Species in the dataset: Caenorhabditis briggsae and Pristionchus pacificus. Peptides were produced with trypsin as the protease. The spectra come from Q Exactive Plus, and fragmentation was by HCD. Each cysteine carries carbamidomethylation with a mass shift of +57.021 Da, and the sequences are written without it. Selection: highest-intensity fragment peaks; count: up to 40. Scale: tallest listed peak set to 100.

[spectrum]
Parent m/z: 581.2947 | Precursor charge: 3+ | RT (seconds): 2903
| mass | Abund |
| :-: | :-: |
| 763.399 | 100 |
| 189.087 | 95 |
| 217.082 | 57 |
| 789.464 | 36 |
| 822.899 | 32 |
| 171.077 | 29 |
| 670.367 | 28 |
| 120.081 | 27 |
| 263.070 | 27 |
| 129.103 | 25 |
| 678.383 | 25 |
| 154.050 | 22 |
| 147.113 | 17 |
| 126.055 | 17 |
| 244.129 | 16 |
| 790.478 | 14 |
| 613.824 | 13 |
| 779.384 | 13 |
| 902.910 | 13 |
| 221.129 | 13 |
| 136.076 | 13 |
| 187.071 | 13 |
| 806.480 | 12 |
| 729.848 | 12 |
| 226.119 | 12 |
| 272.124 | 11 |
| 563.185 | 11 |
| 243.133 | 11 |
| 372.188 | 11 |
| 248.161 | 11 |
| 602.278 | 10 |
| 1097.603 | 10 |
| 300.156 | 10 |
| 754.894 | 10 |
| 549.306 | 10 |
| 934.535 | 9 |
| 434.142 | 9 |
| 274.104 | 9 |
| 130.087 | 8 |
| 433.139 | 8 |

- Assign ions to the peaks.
  147.113 y1 +K
248.161 y2 +T
678.383 y6
806.480 y7 +K
934.535 y8 +Q
1097.603 y9 +Y
549.306 y9 2+
613.824 y10 2+ +E
670.367 y11 2+ +L
763.399 y13 2+ +GE
217.082 b2 +SE
274.104 b3 +G
129.103 y1-H2O
130.087 y1-NH3
189.087 a2
187.071 int EG
243.133 int EL
300.156 int GEL
136.076 immonium Y

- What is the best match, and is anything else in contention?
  {"SEGELEYQKPVYATK": "almost certain, 99%"}